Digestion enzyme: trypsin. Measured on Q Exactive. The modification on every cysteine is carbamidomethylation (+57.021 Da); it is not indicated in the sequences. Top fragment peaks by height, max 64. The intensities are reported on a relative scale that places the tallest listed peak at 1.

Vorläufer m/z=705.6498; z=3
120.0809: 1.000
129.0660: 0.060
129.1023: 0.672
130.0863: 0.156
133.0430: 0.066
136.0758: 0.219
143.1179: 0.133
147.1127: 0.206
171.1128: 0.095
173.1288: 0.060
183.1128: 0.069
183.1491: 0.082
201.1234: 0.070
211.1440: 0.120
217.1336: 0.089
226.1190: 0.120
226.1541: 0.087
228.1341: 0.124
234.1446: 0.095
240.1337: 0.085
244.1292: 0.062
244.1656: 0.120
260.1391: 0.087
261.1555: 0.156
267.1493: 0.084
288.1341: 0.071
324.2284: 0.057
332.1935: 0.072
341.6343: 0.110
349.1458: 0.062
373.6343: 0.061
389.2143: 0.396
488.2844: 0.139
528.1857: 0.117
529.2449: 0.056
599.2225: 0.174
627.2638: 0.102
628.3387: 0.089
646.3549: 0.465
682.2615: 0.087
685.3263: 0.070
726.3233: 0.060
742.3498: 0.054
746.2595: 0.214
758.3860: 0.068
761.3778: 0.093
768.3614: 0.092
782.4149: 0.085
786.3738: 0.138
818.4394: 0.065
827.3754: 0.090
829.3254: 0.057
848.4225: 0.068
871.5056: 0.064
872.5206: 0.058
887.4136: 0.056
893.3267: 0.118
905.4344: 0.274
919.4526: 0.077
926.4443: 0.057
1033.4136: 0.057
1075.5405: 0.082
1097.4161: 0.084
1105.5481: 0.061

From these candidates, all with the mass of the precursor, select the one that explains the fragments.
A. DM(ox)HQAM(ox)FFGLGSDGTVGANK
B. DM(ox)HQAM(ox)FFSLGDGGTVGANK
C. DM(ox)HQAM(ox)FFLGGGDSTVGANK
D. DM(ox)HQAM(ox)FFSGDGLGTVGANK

A: DM(ox)HQAM(ox)FFGLGSDGTVGANK.

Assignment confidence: 99%
Assignments:
| m/z | ion |
|---|---|
| 147.1127 | y1 |
| 261.1555 | y2 |
| 332.1935 | y3 |
| 389.2143 | y4 |
| 488.2844 | y5 |
| 646.3549 | y7 |
| 761.3778 | y8 |
| 848.4225 | y9 |
| 905.4344 | y10 |
| 1075.5405 | y12 |
| 528.1857 | b4 |
| 599.2225 | b5 |
| 746.2595 | b6 |
| 373.6343 | b6(2+) |
| 893.3267 | b7 |
| 1097.4161 | b9 |
| 129.1023 | y1-18 |
| 130.0863 | y1-17 |
| 244.1292 | y2-17 |
| 628.3387 | y7-18 |
| 887.4136 | y10-18 |
| 682.2615 | b6-64 |
| 829.3254 | b7-64 |
| 1033.4136 | b9-64 |
| 129.0660 | internal GA |
| 143.1179 | internal GL-28 |
| 171.1128 | internal GL |
| 173.1288 | internal TV-28 |
| 183.1128 | internal TV-18 |
| 201.1234 | internal TV |
| 228.1341 | internal GLG |
| 120.0809 | immonium F |